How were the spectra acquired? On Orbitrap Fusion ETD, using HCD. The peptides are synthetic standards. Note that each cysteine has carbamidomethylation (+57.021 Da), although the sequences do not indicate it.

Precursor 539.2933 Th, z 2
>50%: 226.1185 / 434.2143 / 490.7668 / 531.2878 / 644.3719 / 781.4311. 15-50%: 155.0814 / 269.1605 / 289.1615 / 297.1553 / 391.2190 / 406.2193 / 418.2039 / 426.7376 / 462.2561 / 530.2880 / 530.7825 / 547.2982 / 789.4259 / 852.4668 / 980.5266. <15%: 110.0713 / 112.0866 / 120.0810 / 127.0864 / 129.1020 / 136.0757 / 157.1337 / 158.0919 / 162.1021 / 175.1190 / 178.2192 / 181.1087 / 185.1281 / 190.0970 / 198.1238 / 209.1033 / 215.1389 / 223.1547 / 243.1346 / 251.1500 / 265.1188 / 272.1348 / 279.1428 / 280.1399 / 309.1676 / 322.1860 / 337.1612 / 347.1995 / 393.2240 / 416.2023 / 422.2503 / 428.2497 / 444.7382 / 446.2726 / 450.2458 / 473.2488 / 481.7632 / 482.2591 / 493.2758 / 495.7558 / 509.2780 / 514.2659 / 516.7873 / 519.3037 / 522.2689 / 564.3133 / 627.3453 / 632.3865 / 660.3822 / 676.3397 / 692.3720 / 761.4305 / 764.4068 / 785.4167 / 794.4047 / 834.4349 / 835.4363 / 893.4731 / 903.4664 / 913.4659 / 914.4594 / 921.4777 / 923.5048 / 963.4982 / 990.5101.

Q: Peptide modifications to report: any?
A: Modifications to report: none.

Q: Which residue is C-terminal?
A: R, that is, arginine.

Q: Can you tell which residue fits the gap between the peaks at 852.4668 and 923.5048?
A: Gap 71.0380: alanine (A), residue mass 71.0371.

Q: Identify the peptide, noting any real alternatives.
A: PGAAHILENR (near certain, 99%)

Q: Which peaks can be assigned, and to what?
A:
immonium H 110.07
immonium R-NH3 112.09
a2 127.09
b2 155.08
y1-NH3 158.09
y1 175.12
int. AH-CO 181.11
a3 198.12
int. AH 209.10
int. LE-CO 215.14
int. HI-CO 223.15
b3 226.12
int. LE 243.13
int. HI 251.15
a4 269.16
y2-NH3 272.13
b4-H2O 279.14
int. AAH 280.14
y2 289.16
b4 297.16
int. AHI 322.19
int. GAAH 337.16
y6++ 391.22
int. AAHI 393.22
a5 406.22
b5-H2O 416.20
y3 418.20
y7++ 426.74
b5 434.21
y8++ 462.26
y9-H2O++ 481.76
y9++ 490.77
int. HILE 493.28
y4-NH3 514.27
a6 519.30
parent-H2O++ 530.29
parent-NH3++ 530.78
y4 531.29
b6 547.30
y5-NH3 627.35
a7 632.39
y5 644.37
b7 660.38
a8 761.43
y6-NH3 764.41
y6 781.43
b8 789.43
y7-NH3 835.44
y7 852.47
b9 903.47
y8 923.50
y9-NH3 963.50
y9 980.53

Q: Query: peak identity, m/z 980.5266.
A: Ion y9 is the peak at m/z 980.5266: the last 9 residues (GAAHILENR), charge 1+.

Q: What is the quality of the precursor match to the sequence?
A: The m/z calculates to 539.2936, so the error is -0.6 ppm.

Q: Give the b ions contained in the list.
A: b2, b3, b4, b5, b6, b7, b8 and b9.

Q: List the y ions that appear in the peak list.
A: y1, y2, y3, y4, y5, y6, y7, y8 and y9.